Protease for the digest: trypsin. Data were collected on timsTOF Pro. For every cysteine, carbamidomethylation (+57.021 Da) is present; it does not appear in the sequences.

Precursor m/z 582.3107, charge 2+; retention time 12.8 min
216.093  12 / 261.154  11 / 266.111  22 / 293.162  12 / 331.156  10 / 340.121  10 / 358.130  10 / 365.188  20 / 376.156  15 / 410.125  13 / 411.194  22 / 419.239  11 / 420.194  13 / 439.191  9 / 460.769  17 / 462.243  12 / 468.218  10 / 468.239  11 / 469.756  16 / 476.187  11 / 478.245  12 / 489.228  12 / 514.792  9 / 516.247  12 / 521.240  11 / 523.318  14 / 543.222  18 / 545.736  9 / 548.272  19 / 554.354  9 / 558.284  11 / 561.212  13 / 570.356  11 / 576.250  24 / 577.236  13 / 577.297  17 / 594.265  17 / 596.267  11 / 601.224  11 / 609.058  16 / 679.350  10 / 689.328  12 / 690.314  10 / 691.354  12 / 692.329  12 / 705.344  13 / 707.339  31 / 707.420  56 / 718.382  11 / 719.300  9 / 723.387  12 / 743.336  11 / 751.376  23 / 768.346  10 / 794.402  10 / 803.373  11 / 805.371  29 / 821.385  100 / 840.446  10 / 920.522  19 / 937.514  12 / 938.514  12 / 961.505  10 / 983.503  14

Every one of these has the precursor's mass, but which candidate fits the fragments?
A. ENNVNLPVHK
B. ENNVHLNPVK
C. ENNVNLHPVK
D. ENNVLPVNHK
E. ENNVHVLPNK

The answer is B. Per candidate, the matched b and y ions number 4 for A, 9 for B, 6 for C, 4 for D and 7 for E.

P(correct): 0.99
Assignments: 570.356 y5, 707.420 y6, 920.522 y8, 460.769 y8^2, 358.130 b3, 594.265 b5, 707.339 b6, 821.385 b7, 411.194 b7^2, 340.121 b3-H2O, 439.191 b4-H2O, 576.250 b5-H2O, 577.236 b5-NH3, 689.328 b6-H2O, 690.314 b6-NH3, 803.373 b7-H2O, 216.093 a2, 679.350 a6, 365.188 int(HLN), 462.243 int(HLNP)